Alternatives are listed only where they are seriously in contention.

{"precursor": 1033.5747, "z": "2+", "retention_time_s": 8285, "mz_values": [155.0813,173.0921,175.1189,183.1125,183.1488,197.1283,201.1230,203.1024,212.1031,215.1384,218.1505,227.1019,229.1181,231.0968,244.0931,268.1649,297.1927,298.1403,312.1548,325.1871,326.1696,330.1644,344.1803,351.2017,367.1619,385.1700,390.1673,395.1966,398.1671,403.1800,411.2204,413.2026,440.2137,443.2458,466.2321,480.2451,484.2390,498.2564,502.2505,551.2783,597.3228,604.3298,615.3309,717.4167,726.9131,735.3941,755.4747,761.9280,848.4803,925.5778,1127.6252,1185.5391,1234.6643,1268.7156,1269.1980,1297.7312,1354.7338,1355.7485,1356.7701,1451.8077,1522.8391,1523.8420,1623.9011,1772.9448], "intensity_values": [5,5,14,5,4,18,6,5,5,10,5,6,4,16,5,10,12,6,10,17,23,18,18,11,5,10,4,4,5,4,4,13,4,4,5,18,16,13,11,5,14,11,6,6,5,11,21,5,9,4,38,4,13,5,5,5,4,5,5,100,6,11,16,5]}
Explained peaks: 218.1505: y2 +AK; 604.3298: y6; 717.4167: y7 +L; 1127.6252: y11; 1297.7312: y13 +GL; 1354.7338: y14 +G; 1451.8077: y15 +P; 1522.8391: y16 +A; 761.9280: y16^2; 1623.9011: y17 +T; 215.1384: b2 +IT; 344.1803: b3 +E; 443.2458: b4 +V; 615.3309: b6 +TA; 201.1230: y2-NH3; 197.1283: b2-H2O; 326.1696: b3-H2O; 597.3228: b6-H2O; 155.0813: internal PG; 173.0921: internal TA; 203.1024: internal TE-CO; 212.1031: internal PGG; 227.1019: internal PE; 229.1181: internal EV; 231.0968: internal TE; 268.1649: internal GLP; 298.1403: internal PEA; 312.1548: internal TEV-H2O; 325.1871: internal PGGL; 330.1644: internal TEV; 411.2204: internal LPEA; 551.2783: internal PGGLPE; 1355.7485: y14 M+1; 1523.8420: y16 M+1
Candidate: ITEVTAPGGLPEALLSALDAK
ID confidence: 99%
Formula: C92H156N22O31
Calculated mass: 2065.1307 Da
Error: +2.0 ppm
Share of listed intensity explained: 63%
Bond coverage: 11 of 20
Precursor neutral mass: 2065.135 Da
Stretches of unproven order: I1-T2, G9-L10, P11-L14, S16-D19, A20-K21

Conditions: The study's record names Alteromonas macleodii and Ruegeria pomeroyi DSS-3. Sample details: strain: DSS-3; material: cells; medium: acetate. The protease used was trypsin. Note that the instrument was Orbitrap Fusion.